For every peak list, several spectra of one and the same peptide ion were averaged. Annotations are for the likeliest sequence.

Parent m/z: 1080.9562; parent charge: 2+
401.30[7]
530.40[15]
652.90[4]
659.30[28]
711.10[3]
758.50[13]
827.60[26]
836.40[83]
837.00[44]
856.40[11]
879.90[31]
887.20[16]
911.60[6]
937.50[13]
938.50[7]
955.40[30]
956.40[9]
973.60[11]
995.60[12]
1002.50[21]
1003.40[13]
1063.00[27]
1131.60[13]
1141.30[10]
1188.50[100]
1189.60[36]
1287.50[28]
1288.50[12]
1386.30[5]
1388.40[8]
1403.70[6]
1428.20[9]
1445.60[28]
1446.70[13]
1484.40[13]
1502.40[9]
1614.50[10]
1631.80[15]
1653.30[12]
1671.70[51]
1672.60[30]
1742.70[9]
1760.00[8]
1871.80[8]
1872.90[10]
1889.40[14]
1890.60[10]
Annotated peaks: 401.30 is y3 +EPR, 530.40 is y4 +E, 659.30 is y5 +E, 758.50 is y6 +V, 887.20 is y7 +E, 1002.50 is y8 +D, 1131.60 is y9 +E, 1188.50 is y10 +G, 1287.50 is y11 +V, 1388.40 is y12 +T, 1445.60 is y13 +G, 1671.70 is y15 +PE, 836.40 is y15^2+, 879.90 is y16^2+ +S, 973.60 is b10, 1403.70 is b14, 1502.40 is b15 +V, 1631.80 is b16 +E, 827.60 is y15-H2O^2+, 856.40 is b9-H2O, 955.40 is b10-H2O, 1141.30 is b12-H2O, 1742.70 is b17-H2O, 1871.80 is b18-H2O, 956.40 is b10-H2O isotope, 1003.40 is y8 isotope, 1189.60 is y10 isotope, 1288.50 is y11 isotope, 1446.70 is y13 isotope, 1672.60 is y15 isotope, 1872.90 is b18-H2O isotope
Interpretation: GDETSPEGTVGEDEVEEEPR (99%)
Modifications: none; Cleavages seen: 13 of 19; Source protein: Chromodomain helicase hrp1 (hrp1, Q9US25); Position in protein: 1256-1275

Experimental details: Species: Schizosaccharomyces pombe. The spectra were recorded with CID fragmentation. Fragment masses are of low resolution, good to about 0.5 m/z.